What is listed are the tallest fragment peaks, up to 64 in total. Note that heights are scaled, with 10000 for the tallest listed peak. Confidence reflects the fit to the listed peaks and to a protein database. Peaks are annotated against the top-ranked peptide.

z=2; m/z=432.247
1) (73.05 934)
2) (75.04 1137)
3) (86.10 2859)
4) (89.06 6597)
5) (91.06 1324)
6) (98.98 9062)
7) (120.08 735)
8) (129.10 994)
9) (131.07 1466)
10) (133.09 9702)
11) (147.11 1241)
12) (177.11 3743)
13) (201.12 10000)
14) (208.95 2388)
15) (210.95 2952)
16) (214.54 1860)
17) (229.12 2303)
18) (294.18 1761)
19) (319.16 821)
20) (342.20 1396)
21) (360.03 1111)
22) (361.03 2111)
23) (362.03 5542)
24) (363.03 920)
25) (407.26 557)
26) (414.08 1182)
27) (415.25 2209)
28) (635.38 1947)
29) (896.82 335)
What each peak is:
y1 147.11
y2 294.18
y3 407.26
y5 635.38
b2 229.12
y1-H2O 129.10
a2 201.12
internal IDL 342.20
immonium L/I 86.10
immonium F 120.08
Sequence: DIDLLFK
Match probability: 0.75
Other candidates: VEDIFIK (0.15)
Observed mass: 862.479 Da

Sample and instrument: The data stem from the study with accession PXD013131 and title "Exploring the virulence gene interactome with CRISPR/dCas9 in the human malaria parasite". The sample is from Plasmodium falciparum 3D7. Recorded for this sample: strain: 3D7. The peptides result from digestion with trypsin. MS instrument: Q Exactive HF-X | fragmentation: HCD.